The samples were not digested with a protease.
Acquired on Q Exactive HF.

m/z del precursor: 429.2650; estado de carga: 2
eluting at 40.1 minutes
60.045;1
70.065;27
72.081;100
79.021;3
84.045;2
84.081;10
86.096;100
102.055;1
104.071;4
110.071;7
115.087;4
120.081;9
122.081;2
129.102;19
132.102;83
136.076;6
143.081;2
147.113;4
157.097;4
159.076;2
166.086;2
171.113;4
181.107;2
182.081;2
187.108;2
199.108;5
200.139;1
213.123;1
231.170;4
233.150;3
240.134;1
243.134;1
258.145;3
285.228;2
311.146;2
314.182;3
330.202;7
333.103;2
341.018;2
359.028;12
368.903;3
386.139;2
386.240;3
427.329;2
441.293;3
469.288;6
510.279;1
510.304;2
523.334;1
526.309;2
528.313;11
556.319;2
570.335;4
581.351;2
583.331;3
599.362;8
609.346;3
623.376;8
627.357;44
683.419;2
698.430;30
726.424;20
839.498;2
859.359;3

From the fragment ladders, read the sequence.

The precursor at m/z 429.2650, charge 2+, has a neutral mass of 856.515 Da.

b series read N-terminus first; origin at a proton (1.007):
b2 143.081: +142.074 = perhaps A + A
b ion 469.288: +326.207 = unidentified residues
b ion 570.335: +101.047 = T
b ion 627.357: +57.022 = G
b ion 726.424: +99.067 = V
Spacing between the final b ion and MH+ minus water: 113.09 = L/I

Putting the steps together: [gap 142.074][gap 326.207]TGVL. This is not a full sequence. Any L could be I.

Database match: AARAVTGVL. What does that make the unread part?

- AA: calculated 142.074, observed 142.074
- RAV: calculated 326.207, observed 326.207
Peptide mass: 856.513 Da (calculated).

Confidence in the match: 99%
Peaks accounted for: 72.081 = immonium V, 86.096 = immonium L/I, 115.087 = a2, 129.102 = int. GV-28, 132.102 = y1, 143.081 = b2, 157.097 = int. GV, 159.076 = int. TG, 171.113 = int. AV, 231.170 = y2, 240.134 = int. VTG-18, 258.145 = int. VTG, 314.182 = b7^2, 441.293 = a5, 469.288 = b5, 570.335 = b6, 599.362 = a7, 609.346 = b7-18, 627.357 = b7, 698.430 = a8, 726.424 = b8